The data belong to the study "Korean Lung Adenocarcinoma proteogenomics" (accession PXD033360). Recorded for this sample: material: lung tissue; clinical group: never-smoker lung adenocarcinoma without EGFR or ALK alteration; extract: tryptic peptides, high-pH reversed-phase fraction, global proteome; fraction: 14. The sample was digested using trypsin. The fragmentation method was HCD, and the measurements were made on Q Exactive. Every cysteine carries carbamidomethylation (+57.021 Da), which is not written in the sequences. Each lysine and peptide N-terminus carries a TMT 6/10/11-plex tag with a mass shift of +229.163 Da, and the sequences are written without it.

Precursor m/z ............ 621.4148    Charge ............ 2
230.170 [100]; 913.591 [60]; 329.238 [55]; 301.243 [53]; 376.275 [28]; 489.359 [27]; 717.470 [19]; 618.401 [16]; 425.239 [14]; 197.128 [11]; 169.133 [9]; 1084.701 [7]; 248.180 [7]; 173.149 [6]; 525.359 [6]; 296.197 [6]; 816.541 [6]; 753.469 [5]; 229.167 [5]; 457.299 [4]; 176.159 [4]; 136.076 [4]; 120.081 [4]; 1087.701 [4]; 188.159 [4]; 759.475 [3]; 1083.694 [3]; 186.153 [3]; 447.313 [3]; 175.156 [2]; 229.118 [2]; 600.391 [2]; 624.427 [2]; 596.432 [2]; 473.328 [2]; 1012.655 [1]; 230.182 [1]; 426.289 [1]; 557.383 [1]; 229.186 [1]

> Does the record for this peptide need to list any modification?
Modifications to report: none.

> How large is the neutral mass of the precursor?
That works out to 1240.815 Da: (m/z − 1.00728) × 2.

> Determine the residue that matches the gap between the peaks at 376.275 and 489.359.
The gap amounts to 113.084; the matching residue is leucine or isoleucine (L/I) at residue mass 113.084.

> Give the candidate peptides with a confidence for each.
VPVVEIK
Match confidence: confident

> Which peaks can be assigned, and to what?
- whole tag, 230.170
- y6, 913.591
- b1, 329.238
- a1, 301.243
- y1, 376.275
- y2, 489.359
- y4, 717.470
- y3, 618.401
- internal PVVE, 425.239
- internal PV, 197.128
- internal PV-CO, 169.133
- b3, 525.359
- internal PVV, 296.197
- y5, 816.541
- b5, 753.469
- y6 2+, 457.299
- internal VE, 229.118
- y3-H2O, 600.391
- b4, 624.427
- a4, 596.432
- b2, 426.289

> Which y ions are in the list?
y1, y2, y3, y4, y5 and y6.